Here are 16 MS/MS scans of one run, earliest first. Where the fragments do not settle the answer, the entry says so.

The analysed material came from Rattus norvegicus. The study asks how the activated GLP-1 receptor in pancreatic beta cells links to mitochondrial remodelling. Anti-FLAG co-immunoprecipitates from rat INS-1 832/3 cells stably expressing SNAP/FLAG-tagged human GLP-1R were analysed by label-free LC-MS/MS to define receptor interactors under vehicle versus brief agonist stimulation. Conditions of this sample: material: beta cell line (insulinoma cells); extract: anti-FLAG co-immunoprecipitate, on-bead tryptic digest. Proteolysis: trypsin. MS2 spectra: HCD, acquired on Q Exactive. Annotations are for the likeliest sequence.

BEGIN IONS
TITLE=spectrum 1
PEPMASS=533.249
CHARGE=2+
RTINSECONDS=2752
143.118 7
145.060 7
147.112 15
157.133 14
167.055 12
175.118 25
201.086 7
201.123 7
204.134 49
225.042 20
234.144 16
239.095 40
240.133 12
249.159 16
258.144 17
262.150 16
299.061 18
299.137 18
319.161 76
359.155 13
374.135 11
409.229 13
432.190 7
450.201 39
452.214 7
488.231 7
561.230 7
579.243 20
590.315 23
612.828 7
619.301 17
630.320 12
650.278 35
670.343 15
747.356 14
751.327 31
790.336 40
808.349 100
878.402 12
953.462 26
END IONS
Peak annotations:
| m/z | ion |
|---|---|
| 145.060 | b2 |
| 147.112 | y1 |
| 201.086 | int. AE |
| 204.134 | y2 |
| 240.133 | b3-18 |
| 258.144 | b3 |
| 319.161 | y3 |
| 359.155 | int. GTAE |
| 432.190 | y4-18 |
| 450.201 | y4 |
| 452.214 | y9-18^2+ |
| 561.230 | y5-18 |
| 579.243 | y5 |
| 650.278 | y6 |
| 751.327 | y7 |
| 790.336 | y8-18 |
| 808.349 | y8 |
Possible peptides: {"SGLGTAEMN[+0.9840]GK": 0.99}
Theoretical neutral mass: 1064.4808 Da; Bond coverage: 9 of 10; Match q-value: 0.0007

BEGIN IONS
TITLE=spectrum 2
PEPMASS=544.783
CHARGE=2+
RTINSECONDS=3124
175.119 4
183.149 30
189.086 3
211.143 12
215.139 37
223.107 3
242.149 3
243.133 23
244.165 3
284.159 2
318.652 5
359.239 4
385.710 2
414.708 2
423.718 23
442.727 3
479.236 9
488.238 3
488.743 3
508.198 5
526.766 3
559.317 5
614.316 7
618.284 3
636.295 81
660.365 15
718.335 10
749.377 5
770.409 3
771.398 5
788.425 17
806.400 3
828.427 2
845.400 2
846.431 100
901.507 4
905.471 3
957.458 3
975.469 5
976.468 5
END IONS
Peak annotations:
| m/z | ion |
|---|---|
| 183.149 | int. PI-28 |
| 211.143 | int. PI |
| 215.139 | a2 |
| 243.133 | b2 |
| 244.165 | y2 |
| 318.652 | y6^2+ |
| 423.718 | y8^2+ |
| 479.236 | y9-18^2+ |
| 488.238 | y9^2+ |
| 488.743 | y9^2+ isotope |
| 618.284 | y6-18 |
| 636.295 | y6 |
| 749.377 | y7 |
| 828.427 | y8-18 |
| 845.400 | b8 |
| 846.431 | y8 |
| 957.458 | y9-18 |
| 975.469 | y9 |
| 976.468 | y9 isotope |
Possible peptides: {"IEPIPGESPK with a sodium ion in place of a proton (+21.982 Da) (unlocalised)": 0.90}

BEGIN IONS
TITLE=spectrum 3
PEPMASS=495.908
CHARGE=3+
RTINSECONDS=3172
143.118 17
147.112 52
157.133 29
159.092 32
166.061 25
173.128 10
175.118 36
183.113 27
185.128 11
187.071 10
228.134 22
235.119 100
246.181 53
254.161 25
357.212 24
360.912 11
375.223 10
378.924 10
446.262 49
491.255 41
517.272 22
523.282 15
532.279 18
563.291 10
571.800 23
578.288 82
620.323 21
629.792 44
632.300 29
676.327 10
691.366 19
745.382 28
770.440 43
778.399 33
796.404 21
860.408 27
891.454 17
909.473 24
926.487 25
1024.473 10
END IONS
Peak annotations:
| m/z | ion |
|---|---|
| 147.112 | y1 |
| 228.134 | b3 |
| 246.181 | y2 |
| 357.212 | y3-18 |
| 375.223 | y3 |
| 446.262 | y4 |
| 532.279 | y10-98^2+ |
| 629.792 | y11^2+ |
| 770.440 | y7 |
| 926.487 | y9-98 |
| 1024.473 | y9 |
Possible peptides: {"GAVPHSS[+79.9663]PNLAEVK": 0.90, "GAVPHS[+79.9663]SPNLAEVK": 0.10}
The doubt is over which residue is modified.
Theoretical neutral mass: 1484.7025 Da; Bond coverage: 7 of 13

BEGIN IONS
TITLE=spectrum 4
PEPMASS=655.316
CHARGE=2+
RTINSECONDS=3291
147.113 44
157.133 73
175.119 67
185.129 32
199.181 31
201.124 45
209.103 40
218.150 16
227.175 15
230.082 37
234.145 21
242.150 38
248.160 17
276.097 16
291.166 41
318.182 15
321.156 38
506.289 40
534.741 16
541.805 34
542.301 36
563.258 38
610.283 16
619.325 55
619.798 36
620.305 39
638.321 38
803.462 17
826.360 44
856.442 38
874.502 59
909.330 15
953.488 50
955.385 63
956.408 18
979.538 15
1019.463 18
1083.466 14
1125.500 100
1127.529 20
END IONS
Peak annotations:
| m/z | ion |
|---|---|
| 147.113 | y1 |
| 157.133 | a2 |
| 185.129 | b2 |
| 234.145 | y2 |
| 242.150 | b3 |
| 291.166 | y3 |
| 534.741 | y10^2+ |
| 563.258 | y11^2+ |
| 610.283 | y6 |
| 619.798 | y12^2+ |
| 620.305 | y12^2+ isotope |
| 826.360 | y8 |
| 955.385 | y9 |
| 1019.463 | b10 |
| 1125.500 | y11 |
Possible peptides: {"ALGLEESPAEGSK with a sodium ion in place of a proton (+21.982 Da) (unlocalised)": 0.90}

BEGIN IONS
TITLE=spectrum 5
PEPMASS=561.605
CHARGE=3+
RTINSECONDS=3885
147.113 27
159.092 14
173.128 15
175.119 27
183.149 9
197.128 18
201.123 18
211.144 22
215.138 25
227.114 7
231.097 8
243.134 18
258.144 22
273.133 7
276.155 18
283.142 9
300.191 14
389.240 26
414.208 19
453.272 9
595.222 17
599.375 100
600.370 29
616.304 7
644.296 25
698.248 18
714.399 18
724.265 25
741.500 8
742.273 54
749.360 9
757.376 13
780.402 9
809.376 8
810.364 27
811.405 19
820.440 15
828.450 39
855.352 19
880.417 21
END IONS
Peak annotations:
| m/z | ion |
|---|---|
| 147.113 | y1 |
| 183.149 | int. PL-28 |
| 211.144 | int. PL |
| 215.138 | int. EL-28 |
| 227.114 | b2-17 |
| 231.097 | int. TE |
| 243.134 | int. EL |
| 258.144 | y2-18 |
| 276.155 | y2 |
| 300.191 | y5^2+ |
| 389.240 | y3 |
| 414.208 | b4-98 |
| 453.272 | int. PLIE |
| 595.222 | b5-18 |
| 599.375 | y5 |
| 644.296 | b6-98 |
| 714.399 | y6 |
| 724.265 | b6-18 |
| 742.273 | b6 |
| 757.376 | b7-98 |
| 828.450 | y7 |
| 855.352 | b7 |
Possible peptides: {"SRS[+79.9663]TTELNDPLIEK": 0.65, "SRST[+79.9663]TELNDPLIEK": 0.20, "S[+79.9663]RSTTELNDPLIEK": 0.10}
The doubt is over which residue is modified.

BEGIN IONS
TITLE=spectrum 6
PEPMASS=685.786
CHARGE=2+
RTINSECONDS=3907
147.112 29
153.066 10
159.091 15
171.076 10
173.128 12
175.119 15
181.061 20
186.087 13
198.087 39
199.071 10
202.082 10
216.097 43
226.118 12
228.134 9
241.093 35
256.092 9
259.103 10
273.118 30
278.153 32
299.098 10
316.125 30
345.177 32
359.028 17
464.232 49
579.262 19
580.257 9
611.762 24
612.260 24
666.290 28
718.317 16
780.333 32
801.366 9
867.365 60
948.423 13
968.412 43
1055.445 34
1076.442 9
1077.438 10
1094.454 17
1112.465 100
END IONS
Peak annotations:
| m/z | ion |
|---|---|
| 147.112 | y1 |
| 159.091 | immonium W |
| 186.087 | int. QG |
| 202.082 | int. SN |
| 241.093 | b2-18 |
| 259.103 | b2 |
| 273.118 | int. QGS |
| 278.153 | y2 |
| 299.098 | b3-17 |
| 316.125 | b3 |
| 464.232 | y3 |
| 579.262 | y4 |
| 611.762 | y11-18^2+ |
| 612.260 | y11-18^2+ isotope |
| 666.290 | y5 |
| 780.333 | y6 |
| 867.365 | y7 |
| 968.412 | y8 |
| 1055.445 | y9 |
| 1094.454 | y10-18 |
| 1112.465 | y10 |
Possible peptides: {"[+43.0058]-SQGSTSNSDWMK": 0.90}
Theoretical neutral mass: 1369.5568 Da; Bond coverage: 10 of 11; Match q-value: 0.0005

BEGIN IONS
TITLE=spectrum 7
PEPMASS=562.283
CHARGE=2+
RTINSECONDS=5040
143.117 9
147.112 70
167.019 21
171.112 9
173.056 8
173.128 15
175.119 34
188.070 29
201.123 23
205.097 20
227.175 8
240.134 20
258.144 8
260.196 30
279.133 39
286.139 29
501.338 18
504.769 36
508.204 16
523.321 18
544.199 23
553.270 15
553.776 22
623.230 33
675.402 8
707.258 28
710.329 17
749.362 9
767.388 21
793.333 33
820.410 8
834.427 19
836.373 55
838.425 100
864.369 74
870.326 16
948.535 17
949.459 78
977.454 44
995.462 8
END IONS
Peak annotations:
| m/z | ion |
|---|---|
| 143.117 | int. GL-28 |
| 147.112 | y1 |
| 171.112 | int. GL |
| 173.056 | b2 |
| 258.144 | a3 |
| 260.196 | y2 |
| 286.139 | b3 |
| 501.338 | y5 |
| 504.769 | y10^2+ |
| 508.204 | b5 |
| 553.776 | precursor-17^2+ |
| 623.230 | b6 |
| 767.388 | y7 |
| 793.333 | b8 |
| 820.410 | y8-18 |
| 836.373 | a9 |
| 838.425 | y8 |
| 864.369 | b9 |
| 949.459 | a10 |
| 977.454 | b10 |
Possible peptides: {"DGLAEDLGALK + a sodium ion in place of a proton (+21.982 Da) (site open)": 0.90}

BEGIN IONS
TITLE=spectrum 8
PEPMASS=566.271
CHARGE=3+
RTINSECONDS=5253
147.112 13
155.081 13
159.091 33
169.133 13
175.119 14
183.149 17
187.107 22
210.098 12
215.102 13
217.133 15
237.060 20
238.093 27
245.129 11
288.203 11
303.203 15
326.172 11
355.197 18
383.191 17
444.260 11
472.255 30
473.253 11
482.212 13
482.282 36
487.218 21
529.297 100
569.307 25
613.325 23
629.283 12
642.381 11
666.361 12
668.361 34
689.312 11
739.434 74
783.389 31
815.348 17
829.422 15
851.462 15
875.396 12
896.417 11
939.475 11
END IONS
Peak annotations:
| m/z | ion |
|---|---|
| 159.091 | immonium W |
| 175.119 | y1 |
| 210.098 | a2 |
| 238.093 | b2 |
| 288.203 | y2 |
| 326.172 | y5-17^2+ |
| 383.191 | y6-18^2+ |
| 482.212 | b4 |
| 482.282 | y4 |
| 629.283 | b5 |
| 668.361 | y5 |
| 783.389 | y6 |
| 815.348 | b7 |
| 939.475 | y8 |
Possible peptides: {"[+43.0058]-GHPFFEGVDWGHIR": 0.90}
Theoretical neutral mass: 1695.7906 Da; Bond coverage: 10 of 13; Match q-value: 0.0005

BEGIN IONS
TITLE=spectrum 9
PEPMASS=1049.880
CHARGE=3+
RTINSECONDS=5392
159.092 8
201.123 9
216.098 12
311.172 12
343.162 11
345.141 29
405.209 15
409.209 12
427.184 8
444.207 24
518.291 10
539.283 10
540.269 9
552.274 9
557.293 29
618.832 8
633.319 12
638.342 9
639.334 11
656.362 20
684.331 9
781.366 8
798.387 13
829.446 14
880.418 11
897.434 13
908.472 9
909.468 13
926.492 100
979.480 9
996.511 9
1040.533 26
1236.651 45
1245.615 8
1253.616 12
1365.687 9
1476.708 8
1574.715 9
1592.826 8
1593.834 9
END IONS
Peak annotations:
| m/z | ion |
|---|---|
| 201.123 | int. TV |
| 216.098 | b2 |
| 311.172 | int. PVN |
| 343.162 | int. NEV |
| 345.141 | b3 |
| 405.209 | y4 |
| 409.209 | int. PPVD |
| 427.184 | b4-17 |
| 444.207 | b4 |
| 518.291 | y5 |
| 539.283 | b5-18 |
| 540.269 | b5-17 |
| 557.293 | b5 |
| 618.832 | y12^2+ |
| 633.319 | y6 |
| 638.342 | b6-18 |
| 639.334 | b6-17 |
| 656.362 | b6 |
| 829.446 | y8 |
| 908.472 | y9-18 |
| 909.468 | y9-17 |
| 926.492 | y9 |
| 1040.533 | y10 |
| 1236.651 | y12 |
| 1365.687 | y13 |
| 1592.826 | y15 |
| 1593.834 | y15 isotope |
Possible peptides: {"TNEVLVPTNGTVNNVVQEPVNPPVDISGNK isolated at M+3": 0.65, "TNEVLVPTN[+0.9840]GTVNNVVQEPVNPPVDISGNK isolated at M+2": 0.20}
A deamidated peptide is hard to tell from a heavier isotope of the unmodified one.

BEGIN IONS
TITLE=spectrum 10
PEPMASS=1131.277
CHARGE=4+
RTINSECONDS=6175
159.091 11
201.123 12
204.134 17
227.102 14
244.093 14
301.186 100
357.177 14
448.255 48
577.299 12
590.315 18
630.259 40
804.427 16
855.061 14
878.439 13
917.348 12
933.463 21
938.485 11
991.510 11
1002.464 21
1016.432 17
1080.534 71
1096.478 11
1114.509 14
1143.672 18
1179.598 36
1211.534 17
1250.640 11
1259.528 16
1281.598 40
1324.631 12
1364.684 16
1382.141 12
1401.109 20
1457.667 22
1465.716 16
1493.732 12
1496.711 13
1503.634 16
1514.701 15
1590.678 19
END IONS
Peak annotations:
| m/z | ion |
|---|---|
| 201.123 | int. LS |
| 204.134 | y2 |
| 227.102 | int. PE |
| 244.093 | int. QD |
| 301.186 | y3 |
| 357.177 | int. IEN |
| 448.255 | y4 |
| 577.299 | y5 |
| 590.315 | y10^2+ |
| 630.259 | b10^2+ |
| 804.427 | y7 |
| 917.348 | b7 |
| 933.463 | y8 |
| 1016.432 | b8 |
| 1080.534 | y9 |
| 1114.509 | b29^3+ |
| 1179.598 | y10 |
| 1250.640 | y11 |
| 1259.528 | b10 |
| 1364.684 | y12 |
| 1401.109 | b24^2+ |
| 1457.667 | b25^2+ |
| 1465.716 | y26^2+ |
| 1493.732 | y13 |
| 1503.634 | b12 |
| 1590.678 | b13 |
Possible peptides: {"YPQEHMMVQDMLSPSPMERPEATDIIENAVFENLEFPGK isolated at M+2": 0.90}
Theoretical neutral mass: 4519.0844 Da; Bond coverage: 18 of 38; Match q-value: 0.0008

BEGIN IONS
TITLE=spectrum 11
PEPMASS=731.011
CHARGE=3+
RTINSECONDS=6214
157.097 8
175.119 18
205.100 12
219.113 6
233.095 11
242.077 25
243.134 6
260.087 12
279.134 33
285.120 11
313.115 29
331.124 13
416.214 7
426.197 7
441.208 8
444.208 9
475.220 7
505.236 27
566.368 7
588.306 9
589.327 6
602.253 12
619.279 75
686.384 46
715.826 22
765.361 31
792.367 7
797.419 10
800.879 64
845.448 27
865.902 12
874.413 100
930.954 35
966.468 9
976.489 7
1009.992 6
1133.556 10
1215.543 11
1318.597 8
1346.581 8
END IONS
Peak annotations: -
Possible peptides: unassigned

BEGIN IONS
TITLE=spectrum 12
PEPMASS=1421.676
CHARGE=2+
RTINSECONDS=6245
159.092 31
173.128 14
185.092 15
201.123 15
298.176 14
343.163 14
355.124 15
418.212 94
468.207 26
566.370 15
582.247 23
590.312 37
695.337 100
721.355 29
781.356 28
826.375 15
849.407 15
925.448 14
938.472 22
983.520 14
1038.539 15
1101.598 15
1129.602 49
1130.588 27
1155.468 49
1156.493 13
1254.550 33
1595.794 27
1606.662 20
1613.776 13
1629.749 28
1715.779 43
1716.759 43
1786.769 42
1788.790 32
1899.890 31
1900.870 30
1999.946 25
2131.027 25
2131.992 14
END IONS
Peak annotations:
| m/z | ion |
|---|---|
| 173.128 | int. TV-28 |
| 201.123 | int. TV |
| 343.163 | int. DLN |
| 355.124 | b3-17 |
| 418.212 | y4 |
| 468.207 | b4-17 |
| 582.247 | b5-17 |
| 695.337 | b6-17 |
| 781.356 | y7 |
| 826.375 | b7-17 |
| 925.448 | b8-17 |
| 1038.539 | b9-17 |
| 1155.468 | y10 |
| 1254.550 | y11 |
| 1715.779 | y16 |
| 1786.769 | y17 |
| 1899.890 | y18 |
Possible peptides: {"QQDLNIMVLASSSTVVMQDESFPACK isolated at M+1": 0.60, "Q[+0.9840]QDLNIMVLASSSTVVMQDESFPACK": 0.15, "QQDLN[+0.9840]IMVLASSSTVVMQDESFPACK": 0.10}
A deamidated peptide is hard to tell from a heavier isotope of the unmodified one.

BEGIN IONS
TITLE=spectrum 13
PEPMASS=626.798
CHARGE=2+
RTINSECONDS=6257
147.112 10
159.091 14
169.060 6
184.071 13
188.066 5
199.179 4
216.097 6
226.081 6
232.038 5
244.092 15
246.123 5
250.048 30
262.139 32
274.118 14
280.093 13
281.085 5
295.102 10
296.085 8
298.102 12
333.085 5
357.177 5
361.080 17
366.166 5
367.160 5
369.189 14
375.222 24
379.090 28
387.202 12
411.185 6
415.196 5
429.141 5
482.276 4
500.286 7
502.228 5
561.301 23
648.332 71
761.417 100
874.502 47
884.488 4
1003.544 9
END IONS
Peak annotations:
| m/z | ion |
|---|---|
| 147.112 | y1 |
| 159.091 | immonium W |
| 216.097 | int. NE-28 |
| 226.081 | int. NE-18 |
| 232.038 | b2-18 |
| 244.092 | int. NE |
| 246.123 | int. SW-28 |
| 250.048 | b2 |
| 262.139 | y2 |
| 274.118 | int. SW |
| 357.177 | int. NEI |
| 361.080 | b3-18 |
| 369.189 | int. ISW-18 |
| 375.222 | y3 |
| 379.090 | b3 |
| 387.202 | int. ISW |
| 415.196 | int. WLD |
| 500.286 | int. IISW |
| 502.228 | int. SWLD |
| 561.301 | y4 |
| 648.332 | y5 |
| 761.417 | y6 |
| 874.502 | y7 |
| 1003.544 | y8 |
Possible peptides: {"C[+31.9898]NEIISWLDK": 0.90}
Theoretical neutral mass: 1251.5805 Da; Bond coverage: 8 of 9; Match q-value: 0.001

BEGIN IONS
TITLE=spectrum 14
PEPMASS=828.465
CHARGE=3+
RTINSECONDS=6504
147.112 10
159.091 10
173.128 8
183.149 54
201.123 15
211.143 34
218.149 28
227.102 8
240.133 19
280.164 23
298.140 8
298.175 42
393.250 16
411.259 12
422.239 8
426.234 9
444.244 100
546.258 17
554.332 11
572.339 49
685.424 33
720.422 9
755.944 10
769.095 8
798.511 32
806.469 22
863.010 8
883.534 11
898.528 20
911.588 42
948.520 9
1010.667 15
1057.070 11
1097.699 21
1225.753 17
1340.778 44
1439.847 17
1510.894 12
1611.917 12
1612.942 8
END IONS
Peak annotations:
| m/z | ion |
|---|---|
| 147.112 | y1 |
| 183.149 | int. PL-28 |
| 201.123 | y2-17 |
| 211.143 | int. PL |
| 218.149 | y2 |
| 227.102 | int. PE |
| 280.164 | int. PLS-18 |
| 298.140 | int. PEA |
| 298.175 | int. PLS |
| 411.259 | int. PLSL |
| 426.234 | y4-18 |
| 444.244 | y4 |
| 554.332 | y5-18 |
| 572.339 | y5 |
| 685.424 | y6 |
| 720.422 | y13^2+ |
| 755.944 | y14^2+ |
| 798.511 | y7 |
| 806.469 | y15^2+ |
| 863.010 | y16^2+ |
| 898.528 | y17^2+ |
| 911.588 | y8 |
| 1010.667 | y9 |
| 1097.699 | y10 |
| 1225.753 | y11 |
| 1340.778 | y12 |
| 1439.847 | y13 |
| 1510.894 | y14 |
| 1611.917 | y15 |
Possible peptides: {"ATPLSLCALTAVDQSVLLLKPEAK isolated at M+2": 0.90}
Theoretical neutral mass: 2480.3924 Da; Bond coverage: 16 of 23; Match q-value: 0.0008

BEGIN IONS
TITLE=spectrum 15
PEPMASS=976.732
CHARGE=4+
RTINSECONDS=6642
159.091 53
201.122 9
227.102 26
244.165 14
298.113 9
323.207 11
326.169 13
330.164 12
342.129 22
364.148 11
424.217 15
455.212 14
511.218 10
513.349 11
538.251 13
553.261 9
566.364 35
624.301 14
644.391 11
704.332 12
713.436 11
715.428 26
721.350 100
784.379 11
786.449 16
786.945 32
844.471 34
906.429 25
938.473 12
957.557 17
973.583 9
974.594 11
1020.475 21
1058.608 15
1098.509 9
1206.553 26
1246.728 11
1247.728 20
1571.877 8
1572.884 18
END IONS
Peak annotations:
| m/z | ion |
|---|---|
| 159.091 | immonium W |
| 244.165 | y2 |
| 364.148 | int. EFS |
| 513.349 | y4 |
| 644.391 | y5 |
| 715.428 | y6 |
| 844.471 | y7 |
| 957.557 | y8 |
| 1058.608 | y9 |
Possible peptides: {"NGICEVLYAAAWICGEFSEHLQGPQQTLEAMLRPK isolated at M+1": 0.50, "N[+0.9840]GICEVLYAAAWICGEFSEHLQGPQQTLEAMLRPK": 0.10}
A deamidated peptide is hard to tell from a heavier isotope of the unmodified one.

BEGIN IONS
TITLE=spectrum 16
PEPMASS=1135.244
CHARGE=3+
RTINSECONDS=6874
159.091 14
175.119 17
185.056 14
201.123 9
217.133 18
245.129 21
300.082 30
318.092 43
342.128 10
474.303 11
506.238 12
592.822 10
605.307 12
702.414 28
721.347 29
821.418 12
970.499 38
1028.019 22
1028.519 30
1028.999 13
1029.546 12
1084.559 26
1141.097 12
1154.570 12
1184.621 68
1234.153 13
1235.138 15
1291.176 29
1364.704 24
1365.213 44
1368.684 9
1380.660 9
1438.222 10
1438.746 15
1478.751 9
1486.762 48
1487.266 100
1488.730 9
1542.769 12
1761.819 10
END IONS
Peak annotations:
| m/z | ion |
|---|---|
| 159.091 | immonium W |
| 175.119 | y1 |
| 185.056 | b2-18 |
| 201.123 | int. SL |
| 217.133 | int. PF-28 |
| 245.129 | int. PF |
| 300.082 | b3-18 |
| 318.092 | b3 |
| 474.303 | y4 |
| 506.238 | int. PFFN |
| 592.822 | y10^2+ |
| 605.307 | int. PFFNV |
| 702.414 | y6 |
| 970.499 | y16^2+ |
| 1028.019 | y17^2+ |
| 1028.519 | y17^2+ isotope |
| 1084.559 | y18^2+ |
| 1141.097 | y19^2+ |
| 1184.621 | y10 |
| 1234.153 | y21^2+ |
| 1291.176 | y22^2+ |
| 1364.704 | y23^2+ |
| 1365.213 | y23^2+ isotope |
| 1438.222 | y24^2+ |
| 1486.762 | y25^2+ |
| 1487.266 | y25^2+ isotope |
Possible peptides: {"DSDLPFFNVSLLDWINVQDRPNDVESLVR isolated at M+1": 0.99}
Theoretical neutral mass: 3401.6892 Da; Bond coverage: 14 of 28; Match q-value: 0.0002